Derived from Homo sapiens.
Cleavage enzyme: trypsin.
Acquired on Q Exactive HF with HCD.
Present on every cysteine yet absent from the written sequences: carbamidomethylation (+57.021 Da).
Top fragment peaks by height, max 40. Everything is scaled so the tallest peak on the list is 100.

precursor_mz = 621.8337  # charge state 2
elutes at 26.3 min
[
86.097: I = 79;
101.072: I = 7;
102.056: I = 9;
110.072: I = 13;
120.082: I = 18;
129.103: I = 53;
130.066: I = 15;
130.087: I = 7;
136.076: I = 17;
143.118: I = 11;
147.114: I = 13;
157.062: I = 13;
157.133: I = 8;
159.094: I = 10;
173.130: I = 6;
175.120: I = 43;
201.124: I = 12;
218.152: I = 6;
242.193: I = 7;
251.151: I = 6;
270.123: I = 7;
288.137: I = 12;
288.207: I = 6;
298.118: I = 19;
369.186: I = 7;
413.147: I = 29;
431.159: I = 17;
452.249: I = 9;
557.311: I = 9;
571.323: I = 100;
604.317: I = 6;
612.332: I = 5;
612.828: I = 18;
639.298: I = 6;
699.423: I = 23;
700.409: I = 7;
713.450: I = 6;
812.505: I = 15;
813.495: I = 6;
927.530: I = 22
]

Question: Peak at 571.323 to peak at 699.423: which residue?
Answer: The distance between the peaks is 128.100, which fits the residue mass of lysine (K), 128.095.

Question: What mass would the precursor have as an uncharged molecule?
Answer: 1241.653 Da, obtained as 2 × (m/z − 1.00728).

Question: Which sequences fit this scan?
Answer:
- EWDLKPIADR	0.99

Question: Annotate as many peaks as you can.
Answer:
imm(L/I)	86.10
a1	102.06
imm(W)	159.09
y1	175.12
a2	288.14
b2-H2O	298.12
b3-H2O	413.15
b3	431.16
y9++	557.31
y5	571.32
precursor-H2O++	612.83
y6	699.42
y7	812.51
y8	927.53

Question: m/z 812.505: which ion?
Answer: The ion observed at m/z 812.505 is y7. It represents the last 7 residues (LKPIADR), charge 1+.

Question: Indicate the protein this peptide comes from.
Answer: Delta-1-pyrroline-5-carboxylate dehydrogenase, mitochondrial (ALDH4A1, P30038), residues 115 to 124.